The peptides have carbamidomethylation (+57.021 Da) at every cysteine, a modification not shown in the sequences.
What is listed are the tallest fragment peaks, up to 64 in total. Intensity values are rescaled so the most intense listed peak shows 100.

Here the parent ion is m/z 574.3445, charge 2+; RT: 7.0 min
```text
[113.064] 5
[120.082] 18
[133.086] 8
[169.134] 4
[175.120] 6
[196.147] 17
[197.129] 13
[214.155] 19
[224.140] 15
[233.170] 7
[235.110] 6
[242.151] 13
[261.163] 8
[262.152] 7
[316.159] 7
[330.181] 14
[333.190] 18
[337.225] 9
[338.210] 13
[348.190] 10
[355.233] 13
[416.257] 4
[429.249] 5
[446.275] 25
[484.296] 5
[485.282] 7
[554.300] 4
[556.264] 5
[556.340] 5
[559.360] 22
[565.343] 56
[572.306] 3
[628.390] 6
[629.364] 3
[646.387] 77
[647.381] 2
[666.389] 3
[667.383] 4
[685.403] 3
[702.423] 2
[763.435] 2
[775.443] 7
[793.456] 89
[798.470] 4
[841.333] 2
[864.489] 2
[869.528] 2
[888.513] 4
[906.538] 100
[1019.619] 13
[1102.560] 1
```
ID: QLLFSLLASR
Reliability: 99%
Molecular formula: C53H90N14O14 | Bonds covered: 9 of 9 | Residues the ladder does not order: none
Peak labels:
y1	175.12
y2	262.15
y3	333.19
y4	446.28
y5	559.36
y6	646.39
y7	793.46
y8	906.54
y9	1019.62
b2	242.15
b3	355.23
b6	702.42
y3-NH3	316.16
y4-NH3	429.25
y6-H2O	628.39
y6-NH3	629.36
y7-H2O	775.44
b2-H2O	224.14
b3-H2O	337.23
b3-NH3	338.21
b4-H2O	484.30
b4-NH3	485.28
b5-NH3	572.31
b6-NH3	685.40
b7-NH3	798.47
b8-NH3	869.53
a2	214.16
prec-H2O²⁺	565.34
internal-FS	235.11
internal-LF	261.16
imm(F)	120.08

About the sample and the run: Experimental condition: organism: Hordeum vulgare; strain: Golden Promise; material: embryo; extract: phosphopeptide enrichment (HAMMOC, titania). Protease for the digest: trypsin. MS/MS acquired on TripleTOF 5600.